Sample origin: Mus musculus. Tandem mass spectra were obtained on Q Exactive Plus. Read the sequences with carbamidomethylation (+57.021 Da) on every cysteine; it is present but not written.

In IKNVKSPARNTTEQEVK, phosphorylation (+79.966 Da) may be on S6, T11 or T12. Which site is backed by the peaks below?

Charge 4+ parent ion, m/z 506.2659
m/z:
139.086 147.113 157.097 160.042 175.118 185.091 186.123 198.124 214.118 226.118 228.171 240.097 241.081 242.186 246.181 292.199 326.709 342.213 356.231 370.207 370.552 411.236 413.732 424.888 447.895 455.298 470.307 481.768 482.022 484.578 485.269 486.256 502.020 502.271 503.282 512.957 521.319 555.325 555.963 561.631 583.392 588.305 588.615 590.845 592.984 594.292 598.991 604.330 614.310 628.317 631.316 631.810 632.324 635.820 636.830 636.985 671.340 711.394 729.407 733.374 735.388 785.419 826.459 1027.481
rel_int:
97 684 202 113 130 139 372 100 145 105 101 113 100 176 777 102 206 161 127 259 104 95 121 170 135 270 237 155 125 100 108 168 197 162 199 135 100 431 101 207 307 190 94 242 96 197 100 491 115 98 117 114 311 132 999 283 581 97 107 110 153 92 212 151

The residue carrying it is S6: IKNVKS(+79.97)PARNTTEQEVK. S6, not T11, is consistent with y11^3 at 424.888 and y10^2 at 588.305. Agreement with y11^3 at 424.888, y10^2 at 588.305 and y11^2 at 636.830 is found for S6 but not for T12.

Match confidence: 0.99
Annotated peaks: y1 = 147.113 | int. NV-28 = 186.123 | int. NV = 214.118 | y2-18 = 228.171 | b2 = 242.186 | y2 = 246.181 | b5^2 = 292.199 | b6-98^2 = 326.709 | int. KNV = 342.213 | b3 = 356.231 | y11^3 = 424.888 | b4 = 455.298 | int. KNVK = 470.307 | precursor-98^4 = 481.768 | precursor-98^4 isotope = 482.022 | y4-18 = 485.269 | y4-17 = 486.256 | y4 = 503.282 | b5 = 583.392 | y10^2 = 588.305 | y15^3 = 594.292 | y5-18 = 614.310 | y11-17^2 = 628.317 | y5 = 632.324 | y11^2 = 636.830 | y16^3 = 636.985 | y12-98^2 = 671.340 | b13-98^2 = 711.394 | y6 = 733.374 | y13-98^2 = 735.388